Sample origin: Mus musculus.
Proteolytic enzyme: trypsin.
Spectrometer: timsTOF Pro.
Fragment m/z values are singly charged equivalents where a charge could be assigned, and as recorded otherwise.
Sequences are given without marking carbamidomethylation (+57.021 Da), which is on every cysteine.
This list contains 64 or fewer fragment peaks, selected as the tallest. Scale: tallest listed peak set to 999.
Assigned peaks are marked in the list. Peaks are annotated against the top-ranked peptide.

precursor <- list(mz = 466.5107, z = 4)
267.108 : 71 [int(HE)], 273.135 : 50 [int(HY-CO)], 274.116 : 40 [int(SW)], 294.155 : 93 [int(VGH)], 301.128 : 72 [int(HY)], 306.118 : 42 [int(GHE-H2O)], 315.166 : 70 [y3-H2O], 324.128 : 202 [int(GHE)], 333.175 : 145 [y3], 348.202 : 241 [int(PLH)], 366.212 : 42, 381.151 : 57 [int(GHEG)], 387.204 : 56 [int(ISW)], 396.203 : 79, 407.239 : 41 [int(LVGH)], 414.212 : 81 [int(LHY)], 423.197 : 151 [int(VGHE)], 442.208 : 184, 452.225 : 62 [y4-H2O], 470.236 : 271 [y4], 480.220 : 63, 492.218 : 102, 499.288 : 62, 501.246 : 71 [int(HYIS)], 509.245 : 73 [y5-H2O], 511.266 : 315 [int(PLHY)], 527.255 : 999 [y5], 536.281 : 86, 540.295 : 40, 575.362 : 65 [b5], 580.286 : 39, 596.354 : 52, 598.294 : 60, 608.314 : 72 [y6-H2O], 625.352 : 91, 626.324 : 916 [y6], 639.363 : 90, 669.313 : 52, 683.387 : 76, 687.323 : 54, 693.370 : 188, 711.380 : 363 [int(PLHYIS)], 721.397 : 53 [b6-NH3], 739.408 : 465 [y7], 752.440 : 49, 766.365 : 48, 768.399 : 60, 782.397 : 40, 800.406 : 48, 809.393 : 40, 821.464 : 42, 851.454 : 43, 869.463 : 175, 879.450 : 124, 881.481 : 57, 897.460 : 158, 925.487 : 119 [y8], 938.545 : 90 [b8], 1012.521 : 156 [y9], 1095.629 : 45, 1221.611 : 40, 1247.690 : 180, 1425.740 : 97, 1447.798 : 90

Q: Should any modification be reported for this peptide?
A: No, there is none to report.

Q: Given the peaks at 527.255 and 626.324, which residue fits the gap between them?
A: The gap equals 99.069 and corresponds to valine (V), which has a residue mass of 99.068.

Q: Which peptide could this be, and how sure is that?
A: VKPLHYISWLVGHEGK
Match confidence: near certain, 99%

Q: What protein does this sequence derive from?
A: Nardilysin (Nrdc, Q8BHG1), residues 466 to 481.

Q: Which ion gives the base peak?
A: It is y5 at m/z 527.255: the last 5 residues (GHEGK), charge 1+.

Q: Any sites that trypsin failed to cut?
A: Missed sites: 0.

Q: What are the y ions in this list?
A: y3, y4, y5, y6, y7, y8 and y9.